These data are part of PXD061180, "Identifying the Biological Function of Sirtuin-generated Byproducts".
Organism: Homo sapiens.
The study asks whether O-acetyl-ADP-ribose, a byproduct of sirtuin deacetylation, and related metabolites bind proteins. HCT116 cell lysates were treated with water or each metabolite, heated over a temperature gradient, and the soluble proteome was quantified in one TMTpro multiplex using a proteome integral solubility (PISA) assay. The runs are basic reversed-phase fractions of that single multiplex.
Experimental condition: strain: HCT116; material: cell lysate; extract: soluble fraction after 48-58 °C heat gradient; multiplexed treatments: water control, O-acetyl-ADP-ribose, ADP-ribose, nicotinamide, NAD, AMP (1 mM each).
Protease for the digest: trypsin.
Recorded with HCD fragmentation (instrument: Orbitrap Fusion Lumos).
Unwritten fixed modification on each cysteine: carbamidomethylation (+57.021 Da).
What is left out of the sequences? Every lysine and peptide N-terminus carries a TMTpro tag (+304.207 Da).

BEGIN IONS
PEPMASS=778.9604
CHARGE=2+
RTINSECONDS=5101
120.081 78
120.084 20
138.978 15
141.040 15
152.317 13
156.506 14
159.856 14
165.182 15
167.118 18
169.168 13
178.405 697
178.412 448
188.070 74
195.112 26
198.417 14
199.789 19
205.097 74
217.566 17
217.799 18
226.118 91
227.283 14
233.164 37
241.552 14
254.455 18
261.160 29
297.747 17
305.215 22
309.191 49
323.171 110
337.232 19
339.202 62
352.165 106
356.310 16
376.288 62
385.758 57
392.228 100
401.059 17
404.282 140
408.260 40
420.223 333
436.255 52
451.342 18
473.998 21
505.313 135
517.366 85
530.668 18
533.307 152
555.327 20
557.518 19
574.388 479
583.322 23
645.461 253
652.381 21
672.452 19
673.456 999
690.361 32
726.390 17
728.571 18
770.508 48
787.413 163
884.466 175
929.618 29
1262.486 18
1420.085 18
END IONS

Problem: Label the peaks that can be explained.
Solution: y1 (205.097), y2 (352.165), y5 (690.361), y6 (787.413), y7 (884.466), b1 (404.282), b2 (517.366), b3 (574.388), b4 (673.456), b5 (770.508), a1 (376.288), a4 (645.461), int. PP-CO (167.118), int. PP (195.112), int. PQ (226.118), int. IF-CO (233.164), int. IF (261.160), int. PPQ (323.171), int. PQI (339.202), int. PPPQ (420.223), int. PPQI (436.255), int. PPPQI (533.307), int. PPQIF (583.322), Imm-F (120.081), tag ion (305.215)

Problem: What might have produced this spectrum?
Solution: VLGVPPPQIFW (confidence 99%)

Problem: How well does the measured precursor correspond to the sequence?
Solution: Error in ppm: -1.6 (calculated m/z 778.9616).

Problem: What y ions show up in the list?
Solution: y1, y2, y5, y6 and y7.

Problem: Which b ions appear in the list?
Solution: b1, b2, b3, b4 and b5.

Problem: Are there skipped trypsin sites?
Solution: Missed sites: 0.